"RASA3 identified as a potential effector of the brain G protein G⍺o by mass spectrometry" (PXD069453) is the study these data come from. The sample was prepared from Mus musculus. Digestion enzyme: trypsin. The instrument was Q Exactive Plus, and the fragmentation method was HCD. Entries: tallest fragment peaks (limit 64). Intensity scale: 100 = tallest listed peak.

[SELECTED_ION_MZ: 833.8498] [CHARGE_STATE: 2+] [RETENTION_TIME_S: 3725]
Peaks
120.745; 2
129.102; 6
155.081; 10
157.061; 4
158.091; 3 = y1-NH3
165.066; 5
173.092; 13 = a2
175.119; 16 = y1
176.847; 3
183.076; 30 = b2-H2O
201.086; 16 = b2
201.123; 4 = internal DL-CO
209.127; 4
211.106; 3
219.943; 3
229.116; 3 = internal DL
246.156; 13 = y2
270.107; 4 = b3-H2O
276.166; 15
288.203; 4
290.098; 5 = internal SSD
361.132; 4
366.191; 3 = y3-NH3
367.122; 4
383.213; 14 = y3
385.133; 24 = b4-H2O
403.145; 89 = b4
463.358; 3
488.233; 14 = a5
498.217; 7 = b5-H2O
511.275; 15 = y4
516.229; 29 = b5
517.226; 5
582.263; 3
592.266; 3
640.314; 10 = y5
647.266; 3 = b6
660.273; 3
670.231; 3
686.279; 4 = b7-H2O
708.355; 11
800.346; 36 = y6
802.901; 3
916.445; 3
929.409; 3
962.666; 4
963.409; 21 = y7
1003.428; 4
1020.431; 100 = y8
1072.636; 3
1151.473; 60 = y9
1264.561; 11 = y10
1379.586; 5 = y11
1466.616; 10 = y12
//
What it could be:
- [Acetyl]-ASSDLMGYC[Carbamidomethyl]EQHAR	0.90
Formula: C67H103N21O25S2
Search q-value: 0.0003
Source protein: Guanine nucleotide-binding protein G(I)/G(S)/G(O) subunit gamma-7 (Gng7, Q61016)
Residues: 31-44
Neutral mass: 1665.685 Da
Stretches of unproven order: A1-S2